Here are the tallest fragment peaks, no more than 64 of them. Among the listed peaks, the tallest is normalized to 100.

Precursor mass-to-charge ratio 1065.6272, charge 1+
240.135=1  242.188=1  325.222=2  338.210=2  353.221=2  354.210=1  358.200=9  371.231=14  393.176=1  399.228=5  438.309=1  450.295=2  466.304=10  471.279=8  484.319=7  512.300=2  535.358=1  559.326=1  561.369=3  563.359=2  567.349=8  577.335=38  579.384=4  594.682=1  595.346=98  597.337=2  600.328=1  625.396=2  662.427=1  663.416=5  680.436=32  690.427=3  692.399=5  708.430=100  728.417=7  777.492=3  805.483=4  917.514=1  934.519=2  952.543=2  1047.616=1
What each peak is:
y3+ 358.200
y4+ 471.279
y5+ 600.328
y6+ 728.417
b3+ 338.210
b4+ 466.304
b5+ 595.346
b6+ 708.430
b7+ 805.483
b8+ 934.519
b5-H2O+ 577.335
b6-H2O+ 690.427
b8-NH3+ 917.514
a4+ 438.309
a5+ 567.349
a6+ 680.436
a7+ 777.492
precursor-H2O+ 1047.616
int(IK) 242.188
int(IKE-H2O) 353.221
int(IKE) 371.231
int(LIKE) 484.319
Ranking:
1) [Gln->pyro-Glu]-QLIKELPEL, very high
Molecular formula: C50H84N10O15
Calculated mass: 1064.6118 Da
Precursor mass error: +7.7 ppm
Share of listed intensity explained: 89%
Backbone bonds with an ion: 6 of 8
Source protein: Programmed cell death 6-interacting protein (PDCD6IP, Q8WUM4)
Species: Homo sapiens
Order not shown by the fragments: Q1-I3

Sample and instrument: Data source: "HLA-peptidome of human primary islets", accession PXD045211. Origin (species): Homo sapiens. No enzymatic digestion preceded the measurement of these peptides. The measurements were made on timsTOF SCP.